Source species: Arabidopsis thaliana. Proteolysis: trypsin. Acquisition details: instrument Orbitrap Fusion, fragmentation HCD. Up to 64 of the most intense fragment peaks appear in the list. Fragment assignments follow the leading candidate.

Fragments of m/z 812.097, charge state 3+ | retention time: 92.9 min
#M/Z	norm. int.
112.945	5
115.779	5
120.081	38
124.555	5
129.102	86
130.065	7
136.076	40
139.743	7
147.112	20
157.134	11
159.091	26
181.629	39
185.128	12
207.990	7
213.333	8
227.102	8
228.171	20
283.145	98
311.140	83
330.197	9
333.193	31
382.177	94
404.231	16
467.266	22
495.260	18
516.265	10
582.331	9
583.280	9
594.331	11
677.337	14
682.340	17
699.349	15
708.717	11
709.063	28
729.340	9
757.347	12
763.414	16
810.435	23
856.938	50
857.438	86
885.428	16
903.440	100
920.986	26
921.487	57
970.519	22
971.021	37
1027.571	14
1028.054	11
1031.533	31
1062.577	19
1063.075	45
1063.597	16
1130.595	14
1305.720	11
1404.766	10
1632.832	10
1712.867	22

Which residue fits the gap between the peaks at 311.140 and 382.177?
The gap comes to 71.037. The residue that fits is alanine (A), residue mass 71.037.

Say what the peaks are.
{"y1 +K": 147.11, "y2 +W": 333.19, "y3 +A": 404.23, "y5 +SW": 677.34, "y7 +PE": 903.44, "y8 +K": 1031.53, "y8++": 516.27, "y9 +V": 1130.60, "y14": 1712.87, "y14++": 856.94, "y15++ +K": 920.99, "y16++ +V": 970.52, "y18++ +AI": 1062.58, "b2 +FY": 311.14, "b3 +A": 382.18, "b4 +I": 495.26, "b5 +V": 594.33, "y1-H2O": 129.10, "y7-H2O": 885.43, "a2": 283.15, "a4": 467.27, "internal-AI-CO": 157.13, "internal-AI": 185.13, "internal-PE": 227.10, "internal-VK": 228.17, "internal-PINEEV": 682.34, "imm F": 120.08, "imm Y": 136.08, "imm W": 159.09, "y14++ isotope": 857.44, "y16++ isotope": 971.02, "y18++ isotope": 1063.08}

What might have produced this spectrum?
FYAIVKPINEEVKPESWAWK (prob. 99%)

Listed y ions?
y1, y2, y3, y5, y7, y8, y9, y14, y15, y16 and y18.